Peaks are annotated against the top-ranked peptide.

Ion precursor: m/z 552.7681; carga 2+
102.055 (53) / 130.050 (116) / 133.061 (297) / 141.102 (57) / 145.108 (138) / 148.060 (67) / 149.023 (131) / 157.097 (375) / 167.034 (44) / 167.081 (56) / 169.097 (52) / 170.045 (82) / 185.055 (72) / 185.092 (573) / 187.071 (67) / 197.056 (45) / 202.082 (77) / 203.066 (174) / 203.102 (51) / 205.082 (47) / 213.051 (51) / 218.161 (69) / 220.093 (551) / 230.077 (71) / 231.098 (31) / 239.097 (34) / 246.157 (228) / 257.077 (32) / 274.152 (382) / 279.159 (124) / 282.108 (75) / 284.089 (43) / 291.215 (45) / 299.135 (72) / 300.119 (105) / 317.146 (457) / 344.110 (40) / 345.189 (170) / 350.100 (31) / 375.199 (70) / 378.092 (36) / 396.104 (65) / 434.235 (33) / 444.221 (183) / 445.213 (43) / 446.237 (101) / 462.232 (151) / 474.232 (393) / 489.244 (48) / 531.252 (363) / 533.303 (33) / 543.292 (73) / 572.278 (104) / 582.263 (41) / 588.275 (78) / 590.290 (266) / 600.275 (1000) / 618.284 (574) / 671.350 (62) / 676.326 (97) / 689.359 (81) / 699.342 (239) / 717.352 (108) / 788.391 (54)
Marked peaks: 102.06 [imm(E)], 133.06 [y1], 141.10 [internal AP-CO], 145.11 [intact tag], 157.10 [internal PS-CO], 167.08 [internal PS-H2O], 169.10 [internal AP], 185.09 [internal PS], 187.07 [internal EG], 202.08 [y2-H2O], 203.07 [y2-NH3], 220.09 [y2], 246.16 [a1], 274.15 [b1], 299.14 [y3-H2O], 300.12 [y3-NH3], 317.15 [y3], 345.19 [b2], 446.24 [a3], 474.23 [b3], 531.25 [b4], 590.29 [a5], 600.28 [b5-H2O], 618.28 [b5], 689.36 [a6], 699.34 [b6-H2O], 717.35 [b6], 788.39 [b7]
First choice: (+144.10)-EAEGSVAPSN - 0.99
Molecular formula: C42[13C]3H73N12[15N]O19 | Precursor error: -0.0 ppm | Share of listed intensity explained: 74% | Bond coverage: 9 of 9 | Source protein: Transcription factor Sp6 (SP6, Q3SY56) | Residues: 367-376 | Organism: Homo sapiens

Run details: This one is from Homo sapiens. The sample: strain: HCT116; material: cells; health: colorectal cancer; itraq mix: metastatic clone (116, 117) vs non-metastatic parent clone (114, 115). Proteins were digested with trypsin. Measurements were performed with LTQ Orbitrap Velos as the instrument.